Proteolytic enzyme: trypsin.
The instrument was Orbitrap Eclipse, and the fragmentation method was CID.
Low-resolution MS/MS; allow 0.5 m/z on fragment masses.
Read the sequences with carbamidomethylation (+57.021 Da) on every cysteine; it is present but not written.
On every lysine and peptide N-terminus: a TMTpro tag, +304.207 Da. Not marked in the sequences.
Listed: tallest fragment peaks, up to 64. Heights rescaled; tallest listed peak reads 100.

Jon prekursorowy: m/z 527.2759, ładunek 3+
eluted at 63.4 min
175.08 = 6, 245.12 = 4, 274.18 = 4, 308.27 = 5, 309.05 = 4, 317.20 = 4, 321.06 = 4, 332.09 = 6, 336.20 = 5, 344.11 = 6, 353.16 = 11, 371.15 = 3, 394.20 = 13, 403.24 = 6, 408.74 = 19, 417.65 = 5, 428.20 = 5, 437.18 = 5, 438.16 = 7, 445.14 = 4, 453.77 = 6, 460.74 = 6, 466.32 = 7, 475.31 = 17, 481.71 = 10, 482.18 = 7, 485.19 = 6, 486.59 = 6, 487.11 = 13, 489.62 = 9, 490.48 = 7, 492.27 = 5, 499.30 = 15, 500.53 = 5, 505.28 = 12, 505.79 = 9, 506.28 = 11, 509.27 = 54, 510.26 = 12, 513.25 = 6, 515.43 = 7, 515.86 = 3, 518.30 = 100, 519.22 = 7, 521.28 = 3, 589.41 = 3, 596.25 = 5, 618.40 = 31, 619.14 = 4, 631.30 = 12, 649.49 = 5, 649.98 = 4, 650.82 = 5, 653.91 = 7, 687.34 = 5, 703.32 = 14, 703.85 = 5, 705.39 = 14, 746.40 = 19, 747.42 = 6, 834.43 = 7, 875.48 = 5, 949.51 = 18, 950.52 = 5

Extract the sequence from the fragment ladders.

Precursor (3+) at m/z 527.2759: neutral mass 1578.806 Da.

The y ladder begins at 19.018 (water plus a proton) and is read from the C-terminus:
y1 175.08: +156.06 = R
y2 274.18: +99.10 = V
y3 403.24: +129.06 = E
y4 518.30: +115.06 = D
y5 631.30: +113.00 = L/I
y6 746.40: +115.10 = D
y7 875.48: +129.08 = E
From the final y ion to the full peptide (MH+): 704.33 = residues not identified by this step

b fragments, read from the N-terminus, starting with one proton (1.007):
b2 505.28: +504.27 = a gap, perhaps A + E, or L/I + S, or T + V, after taking off the terminal +304.21
b3 618.40: +113.12 = L/I
b4 705.39: +86.99 = S
b5 834.43: +129.04 = E
b6 949.51: +115.08 = D

Putting the steps together: [gap 504.27]LSEDLDEVR. This is not a full sequence. Any L could be I.

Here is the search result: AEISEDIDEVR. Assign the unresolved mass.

[TMTpro]-AE accounts for the 504.27 gap (calc. 504.287).
The whole peptide comes to 1578.806 Da, against 1578.806 measured.

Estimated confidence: 99%
What each peak is:
- 518.30: y4
- 618.40: b3
- 408.74: b5-H2O^2
- 746.40: y6
- 949.51: b6
- 475.31: b6^2
- 705.39: b4
- 703.32: b10^2
- 505.28: b2
- 631.30: y5
- 481.71: y8^2
- 519.22: y4 isotope
- 653.91: b9^2
- 834.43: b5
- 747.42: y6 isotope
- 403.24: y3
- 175.08: y1
- 875.48: y7
- 950.52: b6 isotope
- 274.18: y2
- 589.41: b8^2